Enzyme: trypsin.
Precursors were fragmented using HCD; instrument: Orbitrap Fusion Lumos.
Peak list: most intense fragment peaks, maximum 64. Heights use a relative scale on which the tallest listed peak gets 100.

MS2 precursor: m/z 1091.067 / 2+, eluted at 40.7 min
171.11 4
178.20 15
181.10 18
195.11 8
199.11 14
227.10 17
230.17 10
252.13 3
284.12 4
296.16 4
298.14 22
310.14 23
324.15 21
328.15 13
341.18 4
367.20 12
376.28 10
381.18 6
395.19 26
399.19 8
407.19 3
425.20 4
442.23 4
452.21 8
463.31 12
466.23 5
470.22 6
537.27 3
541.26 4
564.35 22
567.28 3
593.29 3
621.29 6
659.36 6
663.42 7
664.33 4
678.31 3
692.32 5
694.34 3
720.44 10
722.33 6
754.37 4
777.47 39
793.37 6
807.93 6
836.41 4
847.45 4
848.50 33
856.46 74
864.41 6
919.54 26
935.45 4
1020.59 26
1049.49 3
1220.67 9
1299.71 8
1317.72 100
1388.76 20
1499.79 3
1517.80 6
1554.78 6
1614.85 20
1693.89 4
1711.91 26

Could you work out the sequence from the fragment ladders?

For precursor m/z 1091.067 and charge 2+: neutral mass 2180.119 Da.

Reading from the C-terminal end, the y series starts at water plus a proton (19.018):
y1 376.28: +357.26 = K(+229.16)
y2 463.31: +87.03 = S
y3 564.35: +101.04 = T
y4 663.42: +99.07 = V
y5 720.44: +57.02 = G
y6 777.47: +57.03 = G
y7 848.50: +71.03 = A
y8 919.54: +71.04 = A
y9 1020.59: +101.05 = T
y11 1220.67: +200.08 = a gap (could be A + E, in either order)
y12 1317.72: +97.05 = P
y13 1388.76: +71.04 = A
y14 1517.80: +129.04 = E
y15 1614.85: +97.05 = P
y16 1711.91: +97.06 = P
Final y -> MH+: 469.22 = a gap, not read here

Reading the b ions from the N-terminus, with a proton (1.007) as the start:
b(n) 341.18: +340.17 = a gap, not read here
b(n) 470.22: +129.04 = E
b(n) 567.28: +97.06 = P
b(n) 664.33: +97.05 = P
b(n) 793.37: +129.04 = E
b(n) 864.41: +71.04 = A

These steps get as far as <gap 340.17>EPPEAP<gap 200.08>TAAGGVTSK(tmt), leaving the gaps open.

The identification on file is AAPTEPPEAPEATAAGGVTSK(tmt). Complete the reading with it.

340.17 Da is AAPT, whose residues add up to 340.175.
200.08 Da is EA, whose residues add up to 200.080.
Calculated mass 2180.116 Da; observed 2180.119 Da.

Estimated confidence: 0.99
Peak annotations: 1317.72 y(12); 856.46 y(16)++; 777.47 y(6); 848.50 y(7); 919.54 y(8); 1020.59 y(9); 1711.91 y(16); 395.19 internal PPEA; 310.14 internal PTE-H2O; 298.14 internal PEA; 564.35 y(3); 324.15 internal EPP; 1388.76 y(13); 1614.85 y(15); 181.10 internal PT-H2O; 227.10 internal EP; 199.11 internal PT; 328.15 internal PTE; 463.31 y(2); 230.17 whole tag; 720.44 y(5); 376.28 y(1); 1220.67 y(11); 1299.71 y(12)-H2O; 399.19 internal APTE; 195.11 internal PP; 452.21 b(5)-H2O; 663.42 y(4); 621.29 internal PPEAPE; 1517.80 y(14); 659.36 y(12)++; 807.93 y(15)++; 793.37 b(8); 864.41 b(9); 470.22 b(5); 171.11 internal PT-CO; 541.26 internal PEATAA; 1693.89 y(16)-H2O; 425.20 internal PTEP; 442.23 a(5); 341.18 b(4); 836.41 a(9); 847.45 y(16)-H2O++; 664.33 b(7); 567.28 b(6); 1499.79 y(14)-H2O